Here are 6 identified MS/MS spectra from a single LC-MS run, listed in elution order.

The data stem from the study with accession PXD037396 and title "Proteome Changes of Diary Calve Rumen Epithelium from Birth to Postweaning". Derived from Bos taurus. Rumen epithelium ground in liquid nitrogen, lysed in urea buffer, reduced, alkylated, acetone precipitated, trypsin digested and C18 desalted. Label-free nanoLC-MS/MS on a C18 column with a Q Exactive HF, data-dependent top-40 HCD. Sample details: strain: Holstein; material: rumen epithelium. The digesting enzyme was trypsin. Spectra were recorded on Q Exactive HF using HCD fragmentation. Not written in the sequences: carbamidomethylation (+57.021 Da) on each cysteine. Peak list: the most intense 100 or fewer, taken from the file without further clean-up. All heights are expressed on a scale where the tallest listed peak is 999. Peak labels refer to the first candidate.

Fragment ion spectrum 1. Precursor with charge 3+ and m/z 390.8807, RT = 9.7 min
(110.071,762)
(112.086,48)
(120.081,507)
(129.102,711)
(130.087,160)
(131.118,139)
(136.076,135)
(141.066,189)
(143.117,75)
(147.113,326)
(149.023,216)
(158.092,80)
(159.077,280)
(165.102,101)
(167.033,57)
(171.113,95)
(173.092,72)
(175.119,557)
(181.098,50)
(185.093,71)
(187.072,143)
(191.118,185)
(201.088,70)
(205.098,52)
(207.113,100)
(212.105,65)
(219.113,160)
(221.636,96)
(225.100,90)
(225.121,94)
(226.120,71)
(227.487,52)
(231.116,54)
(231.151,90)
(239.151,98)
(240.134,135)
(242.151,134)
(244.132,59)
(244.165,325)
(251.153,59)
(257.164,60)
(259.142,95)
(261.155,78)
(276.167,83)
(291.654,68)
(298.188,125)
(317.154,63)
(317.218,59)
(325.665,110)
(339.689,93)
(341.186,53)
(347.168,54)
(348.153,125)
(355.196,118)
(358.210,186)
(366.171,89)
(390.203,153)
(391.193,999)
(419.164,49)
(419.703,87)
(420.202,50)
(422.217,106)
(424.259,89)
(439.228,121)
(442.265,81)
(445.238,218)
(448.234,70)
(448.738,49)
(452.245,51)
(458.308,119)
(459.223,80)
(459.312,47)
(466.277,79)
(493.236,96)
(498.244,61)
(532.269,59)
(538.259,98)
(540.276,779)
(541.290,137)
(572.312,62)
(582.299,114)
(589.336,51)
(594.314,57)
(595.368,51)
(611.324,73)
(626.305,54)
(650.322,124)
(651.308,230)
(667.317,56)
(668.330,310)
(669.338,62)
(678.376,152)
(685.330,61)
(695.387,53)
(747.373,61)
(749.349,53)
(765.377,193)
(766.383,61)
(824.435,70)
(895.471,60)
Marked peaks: y1 at 147.113; y2 at 261.155; y3 at 358.210; y4 at 445.238; y5 at 582.299; y5(2+) at 291.654; y6 at 695.387; y7 at 824.435; y8 at 895.471; y8(2+) at 448.234; b2 at 276.167; b5 at 589.336; y1-H2O at 129.102; y1-NH3 at 130.087; y2-NH3 at 244.132; y3-NH3 at 341.186; y6-NH3(2+) at 339.689; y8-H2O(2+) at 439.228; b2-NH3 at 259.142; b3-H2O(2+) at 165.102; b4-NH3 at 459.223; b5-NH3 at 572.312; FAE internal at 348.153; imm H at 110.071; imm F at 120.081; y8(2+) 13C at 448.738
Shortlist:
1) KFAELHSPNK (almost certain)

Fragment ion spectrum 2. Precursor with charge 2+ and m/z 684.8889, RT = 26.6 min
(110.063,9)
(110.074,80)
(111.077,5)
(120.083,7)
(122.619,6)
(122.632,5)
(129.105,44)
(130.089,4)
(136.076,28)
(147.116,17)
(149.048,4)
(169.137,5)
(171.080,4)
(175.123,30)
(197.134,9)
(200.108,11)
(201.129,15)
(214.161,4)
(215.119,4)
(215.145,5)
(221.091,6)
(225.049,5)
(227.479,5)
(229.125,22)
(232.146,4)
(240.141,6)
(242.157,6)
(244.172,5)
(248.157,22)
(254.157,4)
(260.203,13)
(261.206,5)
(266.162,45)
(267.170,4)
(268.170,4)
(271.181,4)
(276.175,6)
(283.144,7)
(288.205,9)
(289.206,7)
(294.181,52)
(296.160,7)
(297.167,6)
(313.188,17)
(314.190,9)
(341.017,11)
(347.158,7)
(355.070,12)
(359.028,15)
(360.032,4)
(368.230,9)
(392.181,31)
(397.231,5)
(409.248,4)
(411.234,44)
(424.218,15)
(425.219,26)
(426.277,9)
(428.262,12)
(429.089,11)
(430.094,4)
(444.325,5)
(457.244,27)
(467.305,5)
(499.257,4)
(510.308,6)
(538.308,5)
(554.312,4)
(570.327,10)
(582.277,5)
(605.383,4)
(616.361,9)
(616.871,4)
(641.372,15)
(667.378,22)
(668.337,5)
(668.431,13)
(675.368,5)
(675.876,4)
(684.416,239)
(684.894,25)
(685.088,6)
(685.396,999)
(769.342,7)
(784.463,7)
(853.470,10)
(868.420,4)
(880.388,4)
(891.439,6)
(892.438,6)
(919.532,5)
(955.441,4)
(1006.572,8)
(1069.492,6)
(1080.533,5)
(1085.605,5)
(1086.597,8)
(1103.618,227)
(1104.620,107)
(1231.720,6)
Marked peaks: y5 at 605.383; y8 at 919.532; y9 at 1006.572; y10 at 1103.618; y11 at 1231.720; y11(2+) at 616.361; b2 at 266.162; y10-H2O at 1085.605; y10-NH3 at 1086.597; prec(2+) at 684.894; KPS internal at 313.188; imm H at 110.074; imm F at 120.083; imm H 13C at 111.077; y10 13C at 1104.620
Shortlist:
1) HKPSSNILFLGR (almost certain)

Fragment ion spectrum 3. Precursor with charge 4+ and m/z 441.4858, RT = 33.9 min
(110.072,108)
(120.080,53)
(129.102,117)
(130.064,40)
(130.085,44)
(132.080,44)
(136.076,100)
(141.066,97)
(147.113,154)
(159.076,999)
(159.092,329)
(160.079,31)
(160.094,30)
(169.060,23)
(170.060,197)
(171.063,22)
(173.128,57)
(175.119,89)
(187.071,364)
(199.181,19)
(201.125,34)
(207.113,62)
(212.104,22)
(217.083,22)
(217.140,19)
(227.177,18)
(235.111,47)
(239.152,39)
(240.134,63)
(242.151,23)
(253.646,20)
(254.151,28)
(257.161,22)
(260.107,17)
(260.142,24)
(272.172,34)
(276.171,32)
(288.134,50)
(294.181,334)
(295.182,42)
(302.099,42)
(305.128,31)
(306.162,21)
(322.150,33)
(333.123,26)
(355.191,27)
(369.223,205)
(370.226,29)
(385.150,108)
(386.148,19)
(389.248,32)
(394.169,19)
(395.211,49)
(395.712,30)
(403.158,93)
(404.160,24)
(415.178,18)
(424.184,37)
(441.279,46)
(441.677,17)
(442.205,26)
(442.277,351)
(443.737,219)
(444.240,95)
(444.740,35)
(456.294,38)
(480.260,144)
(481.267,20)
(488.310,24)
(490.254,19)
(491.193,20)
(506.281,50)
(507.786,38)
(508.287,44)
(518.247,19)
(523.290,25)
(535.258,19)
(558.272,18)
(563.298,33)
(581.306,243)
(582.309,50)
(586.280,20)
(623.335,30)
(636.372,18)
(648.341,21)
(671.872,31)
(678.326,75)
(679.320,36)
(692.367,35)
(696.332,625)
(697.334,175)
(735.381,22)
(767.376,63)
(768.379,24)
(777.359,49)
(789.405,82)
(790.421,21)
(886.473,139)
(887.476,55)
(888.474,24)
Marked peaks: y1 at 175.119; y2 at 272.172; y3 at 369.223; y4 at 506.281; y4(2+) at 253.646; y5 at 692.367; y6 at 789.405; y6(2+) at 395.211; y7 at 886.473; y7(2+) at 443.737; y8(2+) at 507.786; y11(2+) at 671.872; y9-NH3(2+) at 563.298; a2 at 322.150; PPWH internal at 518.247; imm H at 110.072; imm Y at 136.076; imm W at 159.092; imm W 13C at 160.094; y3 13C at 370.226; y6(2+) 13C at 395.712; y7(2+) 13C at 444.240; y7(2+) 13C2 at 444.740; y8(2+) 13C at 508.287; y7 13C at 887.476; y7 13C2 at 888.474
Shortlist:
1) WYASLQKPPWHPPR (almost certain)
Likely interfering peptide: DADTWFK, 2+, precursor 441.70. Ions: y1 at 147.113; b2 at 187.071; y2 at 294.181; b3 at 302.099; y3 at 480.260; y4 at 581.306; y5 at 696.332; y6 at 767.376

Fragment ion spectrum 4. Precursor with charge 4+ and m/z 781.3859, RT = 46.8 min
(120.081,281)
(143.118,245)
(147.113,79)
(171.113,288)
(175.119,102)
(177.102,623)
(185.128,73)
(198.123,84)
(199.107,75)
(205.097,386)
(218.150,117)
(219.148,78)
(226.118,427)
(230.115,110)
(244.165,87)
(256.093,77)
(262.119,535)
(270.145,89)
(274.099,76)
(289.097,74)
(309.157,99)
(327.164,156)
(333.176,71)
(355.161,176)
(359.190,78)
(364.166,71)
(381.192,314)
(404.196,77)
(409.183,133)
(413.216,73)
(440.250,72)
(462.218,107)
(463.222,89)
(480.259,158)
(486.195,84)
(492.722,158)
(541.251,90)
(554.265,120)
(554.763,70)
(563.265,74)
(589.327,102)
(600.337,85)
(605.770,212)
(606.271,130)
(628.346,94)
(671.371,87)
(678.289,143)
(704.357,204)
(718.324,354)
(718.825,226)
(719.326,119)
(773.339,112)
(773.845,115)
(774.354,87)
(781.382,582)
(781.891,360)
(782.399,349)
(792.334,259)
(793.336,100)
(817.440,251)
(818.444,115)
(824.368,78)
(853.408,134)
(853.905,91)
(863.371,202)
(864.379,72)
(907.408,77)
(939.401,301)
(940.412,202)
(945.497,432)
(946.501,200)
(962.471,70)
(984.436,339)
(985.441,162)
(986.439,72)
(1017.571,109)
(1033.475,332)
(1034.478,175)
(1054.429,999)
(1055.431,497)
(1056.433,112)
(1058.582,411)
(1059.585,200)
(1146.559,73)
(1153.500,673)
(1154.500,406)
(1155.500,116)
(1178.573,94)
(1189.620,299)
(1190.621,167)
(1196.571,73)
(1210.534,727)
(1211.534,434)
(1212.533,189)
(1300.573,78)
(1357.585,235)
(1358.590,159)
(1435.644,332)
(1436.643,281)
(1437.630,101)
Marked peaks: y1 at 147.113; y2 at 244.165; y3 at 404.196; y4 at 541.251; y8 at 984.436; y8(2+) at 492.722; y10 at 1210.534; y10(2+) at 605.770; y12 at 1435.644; y12(2+) at 718.324; b2 at 171.113; b7 at 600.337; b8 at 671.371; y14-NH3(2+) at 824.368; b4-H2O at 327.164; b5-H2O at 440.250; a2 at 143.118; prec(4+) at 781.382; QPE internal at 355.161; SSLA internal at 359.190; y10(2+) 13C at 606.271; y12(2+) 13C at 718.825; y12(2+) 13C2 at 719.326; y8 13C at 985.441; y8 13C2 at 986.439; y10 13C at 1211.534; y10 13C2 at 1212.533; y12 13C at 1436.643
Shortlist:
1) AVSSLAAALCQTALTTQPQPEPCSVHCPK (highly likely)
Likely interfering peptide: GFGFVDFNSEEDAK, 2+, precursor 781.34. Ions: b2 at 205.097; y2 at 218.150; b3 at 262.119; y3 at 333.176; b4 at 409.183; y4 at 462.218; y6 at 678.289; y7 at 792.334; y8 at 939.401; y9 at 1054.429; y10 at 1153.500; y11 at 1300.573; y12 at 1357.585

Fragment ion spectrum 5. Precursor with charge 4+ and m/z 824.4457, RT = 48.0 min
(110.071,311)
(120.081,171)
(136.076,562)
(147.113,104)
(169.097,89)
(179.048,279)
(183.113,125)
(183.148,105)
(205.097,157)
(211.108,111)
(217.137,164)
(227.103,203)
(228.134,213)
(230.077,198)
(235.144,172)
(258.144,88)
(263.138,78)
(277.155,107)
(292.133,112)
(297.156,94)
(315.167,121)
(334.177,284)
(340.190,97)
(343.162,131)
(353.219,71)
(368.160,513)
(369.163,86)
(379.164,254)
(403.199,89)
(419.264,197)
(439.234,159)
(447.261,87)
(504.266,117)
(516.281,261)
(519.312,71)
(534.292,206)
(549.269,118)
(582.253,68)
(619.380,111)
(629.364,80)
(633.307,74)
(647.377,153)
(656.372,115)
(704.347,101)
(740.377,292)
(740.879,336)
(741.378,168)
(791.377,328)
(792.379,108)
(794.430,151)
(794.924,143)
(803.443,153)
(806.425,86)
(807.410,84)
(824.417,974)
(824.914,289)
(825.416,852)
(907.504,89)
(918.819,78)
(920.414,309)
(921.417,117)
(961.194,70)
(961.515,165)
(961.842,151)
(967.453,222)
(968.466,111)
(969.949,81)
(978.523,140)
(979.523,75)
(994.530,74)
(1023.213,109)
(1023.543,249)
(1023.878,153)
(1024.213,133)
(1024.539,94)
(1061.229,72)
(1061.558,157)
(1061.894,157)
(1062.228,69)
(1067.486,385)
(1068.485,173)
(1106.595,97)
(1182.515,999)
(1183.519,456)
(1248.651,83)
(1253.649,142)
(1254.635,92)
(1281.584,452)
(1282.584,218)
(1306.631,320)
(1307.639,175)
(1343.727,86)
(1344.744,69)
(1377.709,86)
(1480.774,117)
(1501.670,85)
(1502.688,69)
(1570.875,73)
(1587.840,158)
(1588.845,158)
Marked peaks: y1 at 147.113; y5 at 519.312; y6 at 656.372; y7 at 803.443; y12 at 1248.651; y13 at 1377.709; y15 at 1587.840; y15(2+) at 794.430; y28(3+) at 1023.213; y29(3+) at 1061.229; b2 at 228.134; b3 at 315.167; b14 at 1570.875; b2-NH3 at 211.108; b3-H2O at 297.156; imm H at 110.071; imm F at 120.081; y15(2+) 13C at 794.924; y28(3+) 13C at 1023.543; y28(3+) 13C2 at 1023.878; y28(3+) 13C3 at 1024.213; y29(3+) 13C at 1061.558; y29(3+) 13C2 at 1061.894; y29(3+) 13C3 at 1062.228; y15 13C at 1588.845
Shortlist:
1) LNSVQSSERPLFLVHPIEGSTTVFHSLATK (highly likely)
Likely interfering peptide: FGYVDFESAEDLEK, 2+, precursor 824.87. Ions: b2 at 205.097; b3 at 368.160; y4 at 504.266; b5 at 582.253; y5 at 633.307; y6 at 704.347; y7 at 791.377; y9 at 1067.486; y10 at 1182.515; y11 at 1281.584; y13 at 1501.670

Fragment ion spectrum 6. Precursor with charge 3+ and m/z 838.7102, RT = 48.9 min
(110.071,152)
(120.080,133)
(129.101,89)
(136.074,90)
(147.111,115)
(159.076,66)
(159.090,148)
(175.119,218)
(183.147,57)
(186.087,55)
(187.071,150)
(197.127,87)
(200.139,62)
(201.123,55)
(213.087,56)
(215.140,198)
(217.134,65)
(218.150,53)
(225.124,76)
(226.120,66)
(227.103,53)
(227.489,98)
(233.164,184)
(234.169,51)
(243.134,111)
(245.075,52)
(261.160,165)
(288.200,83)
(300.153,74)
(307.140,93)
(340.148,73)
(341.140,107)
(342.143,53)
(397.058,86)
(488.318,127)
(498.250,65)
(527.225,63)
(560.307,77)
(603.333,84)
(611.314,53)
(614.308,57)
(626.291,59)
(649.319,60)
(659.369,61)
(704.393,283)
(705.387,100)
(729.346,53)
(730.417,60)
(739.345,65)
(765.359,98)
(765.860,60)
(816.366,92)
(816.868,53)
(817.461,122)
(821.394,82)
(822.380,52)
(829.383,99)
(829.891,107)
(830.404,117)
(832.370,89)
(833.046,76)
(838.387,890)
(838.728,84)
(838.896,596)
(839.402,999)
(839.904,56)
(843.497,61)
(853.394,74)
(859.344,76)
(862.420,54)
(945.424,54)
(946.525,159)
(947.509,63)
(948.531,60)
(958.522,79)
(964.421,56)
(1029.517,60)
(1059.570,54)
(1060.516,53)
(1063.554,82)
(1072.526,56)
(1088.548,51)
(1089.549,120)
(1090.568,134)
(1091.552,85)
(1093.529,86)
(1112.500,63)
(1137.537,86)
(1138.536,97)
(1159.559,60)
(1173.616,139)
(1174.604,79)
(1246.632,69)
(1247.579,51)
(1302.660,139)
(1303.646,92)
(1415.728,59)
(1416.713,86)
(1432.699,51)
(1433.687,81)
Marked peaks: y1 at 175.119; y2 at 288.200; y4 at 488.318; y6 at 704.393; y7 at 817.461; y8 at 946.525; y10(2+) at 611.314; b2 at 243.134; y12-H2O at 1432.699; b2-H2O at 225.124; b3-H2O at 340.148; a2 at 215.140; prec-NH3(3+) at 833.046; imm F at 120.080
Shortlist:
1) ELDECFAQANDQM[+15.9949]EITDSLIR (highly likely)